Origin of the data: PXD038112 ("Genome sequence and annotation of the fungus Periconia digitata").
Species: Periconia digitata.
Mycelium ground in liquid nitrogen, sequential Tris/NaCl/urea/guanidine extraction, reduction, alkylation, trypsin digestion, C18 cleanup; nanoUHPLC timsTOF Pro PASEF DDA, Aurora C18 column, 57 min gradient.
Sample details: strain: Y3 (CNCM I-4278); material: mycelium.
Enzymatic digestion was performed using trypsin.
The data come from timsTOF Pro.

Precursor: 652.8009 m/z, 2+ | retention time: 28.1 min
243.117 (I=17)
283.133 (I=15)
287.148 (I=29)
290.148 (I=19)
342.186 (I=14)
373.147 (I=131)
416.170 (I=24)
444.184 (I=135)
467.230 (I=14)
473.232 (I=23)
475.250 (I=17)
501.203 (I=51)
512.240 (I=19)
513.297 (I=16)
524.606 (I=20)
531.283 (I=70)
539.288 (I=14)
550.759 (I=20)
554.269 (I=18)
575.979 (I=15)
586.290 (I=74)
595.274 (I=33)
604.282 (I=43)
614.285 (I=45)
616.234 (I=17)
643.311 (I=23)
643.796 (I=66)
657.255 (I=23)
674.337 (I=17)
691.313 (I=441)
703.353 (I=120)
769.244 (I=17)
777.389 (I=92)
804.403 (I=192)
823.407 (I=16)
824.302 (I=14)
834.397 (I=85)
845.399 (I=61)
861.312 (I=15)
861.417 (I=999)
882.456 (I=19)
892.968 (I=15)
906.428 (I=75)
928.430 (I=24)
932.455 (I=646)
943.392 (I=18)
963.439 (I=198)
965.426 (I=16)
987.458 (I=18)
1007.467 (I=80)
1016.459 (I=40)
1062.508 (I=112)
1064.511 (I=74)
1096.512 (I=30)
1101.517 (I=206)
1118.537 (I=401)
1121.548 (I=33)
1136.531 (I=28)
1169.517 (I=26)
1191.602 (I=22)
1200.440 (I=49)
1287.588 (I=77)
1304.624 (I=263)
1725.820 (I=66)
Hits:
1. GEWAGLC(cam)QLDR [0.99]
Modified residues: carbamidomethylation on C7; Elemental formula: C55H85N17O18S; Mass error: -8.2 ppm; Intensity explained: 62%; Bonds covered: 6 of 10; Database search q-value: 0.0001; Species: Periconia digitata; Precursor neutral mass: 1303.587 Da; Termini: one end was not made by the enzyme; Order not shown by the fragments: G1-E2, Q8-R11
Marked peaks:
b3: 373.15
b4: 444.18
b5: 501.20
y4: 531.28
y9-H2O^2+: 550.76
a6: 586.29
b6: 614.29
precursor-H2O^2+: 643.80
y5: 691.31
y6: 804.40
y7: 861.42
y8: 932.46
y9-NH3: 1101.52
y9: 1118.54